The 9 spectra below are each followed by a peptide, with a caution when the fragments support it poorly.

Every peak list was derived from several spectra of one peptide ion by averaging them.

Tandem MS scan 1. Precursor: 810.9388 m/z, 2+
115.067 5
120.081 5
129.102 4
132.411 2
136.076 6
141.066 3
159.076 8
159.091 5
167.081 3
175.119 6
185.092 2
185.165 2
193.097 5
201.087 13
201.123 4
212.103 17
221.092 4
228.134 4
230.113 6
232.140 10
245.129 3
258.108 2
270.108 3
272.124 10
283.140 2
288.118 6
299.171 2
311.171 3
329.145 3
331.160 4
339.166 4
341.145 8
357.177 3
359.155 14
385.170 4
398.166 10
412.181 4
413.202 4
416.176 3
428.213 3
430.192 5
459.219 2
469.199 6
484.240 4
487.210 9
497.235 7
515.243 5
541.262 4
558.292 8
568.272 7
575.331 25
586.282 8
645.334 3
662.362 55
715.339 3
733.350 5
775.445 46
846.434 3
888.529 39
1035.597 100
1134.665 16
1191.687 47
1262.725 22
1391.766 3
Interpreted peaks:
| m/z | ion |
|---|---|
| 136.076 | imm. Y |
| 175.119 | y1 |
| 270.108 | internal ESA-H2O |
| 288.118 | internal ESA |
| 299.171 | b3 |
| 339.166 | internal QVE-H2O |
| 357.177 | internal QVE |
| 428.213 | b4 |
| 497.235 | b5-H2O |
| 515.243 | b5 |
| 558.292 | a6 |
| 568.272 | b6-H2O |
| 586.282 | b6 |
| 1035.597 | y9 |
Best candidate: AQVESALQKAGYSLR (0.90)
PTMs: none | Elemental formula: C70H117N21O23 | Calculated monoisotopic mass: 1619.8631 Da | Bonds covered: 5 of 14 | Source protein: Zinc/cadmium/lead-transporting P-type ATPase (zntA, P37617) | Position in protein: 98-112 | Order not shown by the fragments: A1-V3, L7-L14

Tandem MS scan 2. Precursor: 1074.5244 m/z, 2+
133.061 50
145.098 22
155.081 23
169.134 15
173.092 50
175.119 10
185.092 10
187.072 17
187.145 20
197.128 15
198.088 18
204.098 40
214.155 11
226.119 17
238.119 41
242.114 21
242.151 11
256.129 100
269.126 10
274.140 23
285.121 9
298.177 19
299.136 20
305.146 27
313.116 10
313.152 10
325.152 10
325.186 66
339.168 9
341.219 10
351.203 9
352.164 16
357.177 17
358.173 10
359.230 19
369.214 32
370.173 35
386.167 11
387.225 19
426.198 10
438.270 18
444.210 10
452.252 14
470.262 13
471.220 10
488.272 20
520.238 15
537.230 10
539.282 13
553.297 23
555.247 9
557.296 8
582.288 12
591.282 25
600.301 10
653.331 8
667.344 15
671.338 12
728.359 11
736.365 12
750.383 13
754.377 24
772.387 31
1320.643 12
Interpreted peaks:
| m/z | ion |
|---|---|
| 133.061 | y1 |
| 145.098 | a2 |
| 155.081 | b2-H2O |
| 169.134 | internal PV-CO |
| 173.092 | b2 |
| 187.072 | y2-NH3 |
| 197.128 | internal PV |
| 204.098 | y2 |
| 214.155 | internal QI-CO |
| 242.151 | internal QI |
| 256.129 | b3-H2O |
| 274.140 | b3 |
| 298.177 | internal TPV |
| 305.146 | y3 |
| 313.152 | internal GGTP |
| 325.186 | internal PVQ |
| 341.219 | internal VQI |
| 357.177 | internal QID |
| 358.173 | y4-H2O |
| 359.230 | a4 |
| 369.214 | b4-H2O |
| 387.225 | b4 |
| 438.270 | internal PVQI |
| 444.210 | internal IDNT |
| 470.262 | b5-H2O |
| 471.220 | internal QIDN |
| 488.272 | b5 |
| 520.238 | y6 |
| 553.297 | internal PVQID |
| 557.296 | b6-H2O |
| 667.344 | internal PVQIDN |
| 671.338 | b8-H2O |
| 772.387 | b9-H2O |
Best candidate: ATTITSGGTPVQIDNTAGSATAN (0.90)
PTMs: none | Elemental formula: C87H146N26O37 | Calculated monoisotopic mass: 2147.0342 Da | Bonds covered: 8 of 22 | Source protein: Flagellin (fliC, P04949) | Position in protein: 276-298 | Order not shown by the fragments: A1-T2, S6-A17, G18-A20

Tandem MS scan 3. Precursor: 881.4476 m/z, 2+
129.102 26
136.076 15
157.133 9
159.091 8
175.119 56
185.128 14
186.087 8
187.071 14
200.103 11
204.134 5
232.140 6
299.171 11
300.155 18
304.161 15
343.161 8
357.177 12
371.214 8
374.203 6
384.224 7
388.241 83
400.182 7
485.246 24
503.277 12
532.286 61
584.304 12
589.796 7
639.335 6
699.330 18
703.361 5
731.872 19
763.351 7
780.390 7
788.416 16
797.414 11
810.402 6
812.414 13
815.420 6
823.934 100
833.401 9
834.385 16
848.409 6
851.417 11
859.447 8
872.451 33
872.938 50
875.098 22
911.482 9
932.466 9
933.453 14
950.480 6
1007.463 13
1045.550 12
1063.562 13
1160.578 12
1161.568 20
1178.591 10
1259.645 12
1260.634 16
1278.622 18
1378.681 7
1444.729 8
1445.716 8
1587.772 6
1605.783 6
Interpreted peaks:
| m/z | ion |
|---|---|
| 136.076 | imm. Y |
| 157.133 | internal AL-CO |
| 175.119 | y1 |
| 185.128 | internal AL |
| 186.087 | internal GQ |
| 187.071 | b2 |
| 299.171 | internal LGQ |
| 300.155 | b3 |
| 343.161 | internal QVD |
| 357.177 | b4 |
| 371.214 | y3-NH3 |
| 388.241 | y3 |
| 400.182 | internal GQVD |
| 532.286 | y9^2 |
| 584.304 | b6 |
| 589.796 | y10^2 |
| 639.335 | y11^2 |
| 699.330 | b7 |
| 703.361 | y12^2 |
| 731.872 | y13^2 |
| 763.351 | y6-NH3 |
| 788.416 | y14^2 |
| 812.414 | b8 |
| 815.420 | y15-NH3^2 |
| 823.934 | y15^2 |
| 834.385 | y7-NH3 |
| 851.417 | y7 |
| 872.938 | parent-NH3^2 |
| 911.482 | b9 |
| 933.453 | y8-NH3 |
| 950.480 | y8 |
| 1063.562 | y9 |
| 1160.578 | y10-H2O |
| 1161.568 | y10-NH3 |
| 1178.591 | y10 |
| 1260.634 | y11-NH3 |
| 1444.729 | y13-H2O |
| 1445.716 | y13-NH3 |
| 1587.772 | b15 |
Best candidate: DALGQVDIVANYN(deam)GRR (0.99)
PTMs: deamidation on N13 | Elemental formula: C74H120N24O26 | Calculated monoisotopic mass: 1760.8806 Da | Bonds covered: 11 of 15 | Source protein: 2-isopropylmalate synthase (leuA, P09151) | Position in protein: 459-474 | Order not shown by the fragments: A10-N13, G14-R15

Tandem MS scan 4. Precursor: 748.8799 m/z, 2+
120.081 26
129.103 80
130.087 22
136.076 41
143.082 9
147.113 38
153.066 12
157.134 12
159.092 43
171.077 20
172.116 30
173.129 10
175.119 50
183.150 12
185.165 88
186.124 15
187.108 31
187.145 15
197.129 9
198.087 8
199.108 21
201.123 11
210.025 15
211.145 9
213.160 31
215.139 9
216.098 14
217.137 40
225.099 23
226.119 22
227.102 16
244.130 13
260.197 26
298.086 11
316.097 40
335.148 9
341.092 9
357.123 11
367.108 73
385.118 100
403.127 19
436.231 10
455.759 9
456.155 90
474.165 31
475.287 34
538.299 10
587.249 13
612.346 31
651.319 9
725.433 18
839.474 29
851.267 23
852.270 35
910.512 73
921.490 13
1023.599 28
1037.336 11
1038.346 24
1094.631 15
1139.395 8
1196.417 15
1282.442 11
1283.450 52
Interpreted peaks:
| m/z | ion |
|---|---|
| 129.103 | y1-H2O |
| 130.087 | y1-NH3 |
| 147.113 | y1 |
| 260.197 | y2 |
| 298.086 | b3-H2O |
| 316.097 | b3 |
| 385.118 | b4-H2O |
| 403.127 | b4 |
| 436.231 | internal ANLH |
| 455.759 | y8^2 |
| 456.155 | b5-H2O |
| 474.165 | b5 |
| 475.287 | y4 |
| 587.249 | b6 |
| 612.346 | y5 |
| 725.433 | y6 |
| 839.474 | y7 |
| 910.512 | y8 |
| 1023.599 | y9 |
| 1094.631 | y10 |
Best candidate: C(pyrocam)ATSAIANLHSQLK (0.99)
PTMs: cyclised carbamidomethylation on C1 | Calculated monoisotopic mass: 1495.7453 Da | Bonds covered: 10 of 13 | Source protein: Probable bifunctional chitinase/lysozyme (chiA, P13656) | Position in protein: 791-804 | Order not shown by the fragments: C1-T3, S11-Q12

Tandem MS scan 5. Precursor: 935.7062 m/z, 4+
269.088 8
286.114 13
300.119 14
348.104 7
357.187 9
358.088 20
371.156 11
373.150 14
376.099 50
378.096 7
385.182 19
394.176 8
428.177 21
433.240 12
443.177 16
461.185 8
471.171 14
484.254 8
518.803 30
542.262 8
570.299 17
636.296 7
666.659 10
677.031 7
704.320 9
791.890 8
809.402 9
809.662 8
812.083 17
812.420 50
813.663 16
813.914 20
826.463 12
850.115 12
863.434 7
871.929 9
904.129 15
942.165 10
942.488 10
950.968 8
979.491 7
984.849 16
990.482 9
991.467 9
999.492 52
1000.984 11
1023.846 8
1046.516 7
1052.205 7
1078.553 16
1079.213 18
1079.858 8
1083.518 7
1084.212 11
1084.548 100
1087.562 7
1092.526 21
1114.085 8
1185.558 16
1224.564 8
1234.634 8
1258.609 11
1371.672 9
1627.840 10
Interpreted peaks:
| m/z | ion |
|---|---|
| 269.088 | b3-NH3 |
| 286.114 | b3 |
| 357.187 | a4 |
| 385.182 | b4 |
| 433.240 | y4 |
| 484.254 | b5 |
| 570.299 | y5 |
| 990.482 | y18-NH3^2 |
| 991.467 | b9 |
| 1083.518 | y20-NH3^2 |
| 1087.562 | y9 |
| 1234.634 | y10 |
| 1258.609 | b12 |
| 1371.672 | b13 |
| 1627.840 | y14 |
Best candidate: NGNVVDYQTGPIIWGEPGTNGQHAFYQLIHQGTK (0.80)

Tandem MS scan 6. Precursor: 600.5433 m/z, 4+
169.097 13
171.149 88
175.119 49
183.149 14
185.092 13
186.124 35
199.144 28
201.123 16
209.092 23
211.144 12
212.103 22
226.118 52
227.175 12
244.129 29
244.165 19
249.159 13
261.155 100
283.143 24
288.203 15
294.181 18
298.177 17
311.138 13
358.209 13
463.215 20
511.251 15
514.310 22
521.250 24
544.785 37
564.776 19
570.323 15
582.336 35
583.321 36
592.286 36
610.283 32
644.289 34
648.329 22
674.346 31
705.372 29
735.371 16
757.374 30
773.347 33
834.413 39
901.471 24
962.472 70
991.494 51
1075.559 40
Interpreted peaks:
| m/z | ion |
|---|---|
| 244.129 | y2-NH3 |
| 261.155 | y2 |
| 463.215 | y4 |
| 511.251 | b5-H2O |
| 610.283 | y5 |
| 644.289 | b6 |
| 757.374 | b7 |
| 773.347 | y6 |
Best candidate: DGN(deam)KLDLYGKVDGLHYFSDNK (0.90)
PTMs: deamidation on N3 | Elemental formula: C107H159N27O36 | Calculated monoisotopic mass: 2398.1441 Da | Bonds covered: 6 of 20 | Source protein: Outer membrane porin C (ompC, P06996) | Position in protein: 28-48 | Order not shown by the fragments: D1-D6, Y8-H15, S18-D19, N20-K21

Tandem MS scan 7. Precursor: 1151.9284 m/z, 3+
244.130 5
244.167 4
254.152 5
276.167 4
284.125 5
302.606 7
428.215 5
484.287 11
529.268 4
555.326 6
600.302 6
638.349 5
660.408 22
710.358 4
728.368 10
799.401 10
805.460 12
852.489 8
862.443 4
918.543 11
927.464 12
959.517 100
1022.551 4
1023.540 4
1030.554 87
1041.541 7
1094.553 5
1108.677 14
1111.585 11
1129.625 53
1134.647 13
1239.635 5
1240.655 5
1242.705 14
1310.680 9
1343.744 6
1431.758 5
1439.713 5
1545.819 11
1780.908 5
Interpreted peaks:
| m/z | ion |
|---|---|
| 244.167 | a3 |
| 254.152 | b3-H2O |
| 276.167 | y2 |
| 529.268 | b5 |
| 600.302 | b6 |
| 660.408 | y6 |
| 710.358 | b7-H2O |
| 728.368 | b7 |
| 799.401 | b8 |
| 927.464 | b9 |
| 959.517 | y9 |
| 1022.551 | b10-H2O |
| 1023.540 | b10-H2O 13C |
| 1030.554 | y10 |
| 1094.553 | b11-NH3 |
| 1111.585 | b11 |
| 1129.625 | y11 |
| 1239.635 | b12 |
| 1240.655 | b12 13C |
| 1242.705 | y12 |
| 1310.680 | b13 |
| 1343.744 | y13 |
| 1439.713 | b14 |
| 1545.819 | y15 |
| 1780.908 | b17 |
Best candidate: ASLEQAQAQLAQAELN(deam)LQDSTLVAPSDGTLLTR (0.99)
PTMs: deamidation on N16 | Elemental formula: C146H245N41O55 | Calculated monoisotopic mass: 3452.7635 Da | Bonds covered: 18 of 32 | Order not shown by the fragments: A1-Q5, L10-A11, L15-L17, D19-S20, P25-D27, G28-L31, T32-R33

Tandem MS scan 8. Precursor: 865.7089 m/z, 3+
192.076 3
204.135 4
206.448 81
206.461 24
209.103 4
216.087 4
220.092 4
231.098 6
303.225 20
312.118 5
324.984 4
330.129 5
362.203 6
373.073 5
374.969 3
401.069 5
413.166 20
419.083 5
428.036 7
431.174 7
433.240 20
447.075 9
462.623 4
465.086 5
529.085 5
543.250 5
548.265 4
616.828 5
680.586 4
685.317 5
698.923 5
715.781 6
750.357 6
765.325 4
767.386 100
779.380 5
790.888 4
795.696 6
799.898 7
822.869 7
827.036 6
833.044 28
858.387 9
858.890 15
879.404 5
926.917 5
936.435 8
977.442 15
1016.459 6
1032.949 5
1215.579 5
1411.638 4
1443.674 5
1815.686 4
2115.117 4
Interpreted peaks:
| m/z | ion |
|---|---|
| 312.118 | b3-H2O |
| 330.129 | b3 |
| 362.203 | y4 |
| 413.166 | b4-H2O |
| 431.174 | b4 |
| 433.240 | y5 |
| 548.265 | y6 |
| 685.317 | y7 |
| 822.869 | y16-H3PO4^2 |
| 833.044 | parent-H3PO4^3 |
| 858.387 | y17-H3PO4^2 |
| 858.890 | y17-H3PO4^2 13C |
| 879.404 | y9 |
| 926.917 | y18-H3PO4^2 |
| 936.435 | b9-H3PO4 |
| 977.442 | y19-H3PO4^2 |
| 1016.459 | y10 |
| 1032.949 | b19-H3PO4^2 |
| 1215.579 | b12-H3PO4 |
Best candidate: (ac)-ATDTLTHAT(ph)AHAHEHGHHDAGGTK (0.99)
PTMs: acetylation on the N-terminus and phosphorylation on T9 | Elemental formula: C104H156N37O40P | Calculated monoisotopic mass: 2594.1048 Da | Bonds covered: 8 of 23 | Source protein: Cytochrome bo(3) ubiquinol oxidase subunit 3 (cyoC, P0ABJ3) | Position in protein: 2-25 | Order not shown by the fragments: A1-D3, L5-E14, G16-H17, G21-K24

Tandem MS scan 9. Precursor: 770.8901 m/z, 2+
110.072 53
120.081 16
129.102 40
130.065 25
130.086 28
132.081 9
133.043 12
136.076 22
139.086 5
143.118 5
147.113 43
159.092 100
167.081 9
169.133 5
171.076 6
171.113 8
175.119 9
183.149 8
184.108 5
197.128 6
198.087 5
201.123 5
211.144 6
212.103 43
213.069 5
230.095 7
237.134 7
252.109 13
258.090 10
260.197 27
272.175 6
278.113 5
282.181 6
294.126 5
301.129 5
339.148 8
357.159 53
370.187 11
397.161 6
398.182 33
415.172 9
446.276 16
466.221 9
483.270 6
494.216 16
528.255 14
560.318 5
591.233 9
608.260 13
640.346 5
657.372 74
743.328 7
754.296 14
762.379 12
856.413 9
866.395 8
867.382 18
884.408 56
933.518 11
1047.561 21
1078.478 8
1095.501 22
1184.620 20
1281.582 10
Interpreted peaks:
| m/z | ion |
|---|---|
| 110.072 | imm. H |
| 129.102 | y1-H2O |
| 130.086 | y1-NH3 |
| 133.043 | a1 |
| 136.076 | imm. Y |
| 147.113 | y1 |
| 159.092 | imm. W |
| 169.133 | internal PV-CO |
| 183.149 | internal IP-CO |
| 184.108 | internal PN-CO |
| 197.128 | internal PV |
| 211.144 | internal IP |
| 212.103 | internal PN |
| 230.095 | a2 |
| 237.134 | internal VH |
| 252.109 | internal HN |
| 258.090 | b2 |
| 260.197 | y2 |
| 278.113 | internal NY |
| 301.129 | internal NW |
| 339.148 | b3-H2O |
| 357.159 | b3 |
| 398.182 | internal PNW |
| 415.172 | internal HNY |
| 446.276 | y3 |
| 466.221 | a4 |
| 494.216 | b4 |
| 528.255 | internal HNYI |
| 560.318 | y4 |
| 591.233 | b5-NH3 |
| 608.260 | b5 |
| 640.346 | y5-NH3 |
| 657.372 | y5 |
| 754.296 | b6-NH3 |
| 762.379 | parent-NH3^2 |
| 856.413 | a7 |
| 866.395 | b7-H2O |
| 867.382 | b7-NH3 |
| 884.408 | b7 |
| 933.518 | y7 |
| 1047.561 | y8 |
| 1078.478 | b9-NH3 |
| 1095.501 | b9 |
| 1184.620 | y9 |
| 1281.582 | b10 |
Best candidate: C(cam)PVHNYIPNWLK (0.99)
PTMs: carbamidomethylation on C1 | Elemental formula: C72H105N19O17S | Calculated monoisotopic mass: 1539.7657 Da | Bonds covered: 9 of 11 | Source protein: Glutamate synthase [NADPH] small chain (gltD, P09832) | Position in protein: 59-70 | Order not shown by the fragments: C1-P2, Y6-I7

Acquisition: The sample comes from Escherichia coli. Peptide fragmentation: HCD.